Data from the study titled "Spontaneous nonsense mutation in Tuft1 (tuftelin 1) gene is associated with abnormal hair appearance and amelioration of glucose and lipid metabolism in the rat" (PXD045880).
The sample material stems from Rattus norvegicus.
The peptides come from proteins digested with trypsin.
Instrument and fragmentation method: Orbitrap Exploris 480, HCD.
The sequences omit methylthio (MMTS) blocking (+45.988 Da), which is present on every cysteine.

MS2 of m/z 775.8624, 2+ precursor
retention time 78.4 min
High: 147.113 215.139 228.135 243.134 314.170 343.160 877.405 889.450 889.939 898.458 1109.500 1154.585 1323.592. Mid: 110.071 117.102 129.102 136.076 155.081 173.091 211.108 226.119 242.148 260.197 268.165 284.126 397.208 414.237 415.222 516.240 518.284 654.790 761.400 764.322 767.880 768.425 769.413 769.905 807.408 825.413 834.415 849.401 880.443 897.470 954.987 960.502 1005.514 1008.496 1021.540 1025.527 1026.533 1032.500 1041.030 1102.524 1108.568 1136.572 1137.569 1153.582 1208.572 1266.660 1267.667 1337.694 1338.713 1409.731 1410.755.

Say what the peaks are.
y1+	147.113
y7+	761.400
y8+	889.450
y9+	960.502
y10+	1109.500
y11+	1208.572
y12+	1323.592
b2+	228.135
b3+	343.160
y1-H2O+	129.102
b2-NH3+	211.108

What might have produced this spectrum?
VQDVCAQGEDILSK
P(correct): 0.98

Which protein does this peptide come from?
Spectrin alpha chain, erythrocytic 1 (Spta1, D4A678), residues 1873 to 1886.

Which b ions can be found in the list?
b2 and b3.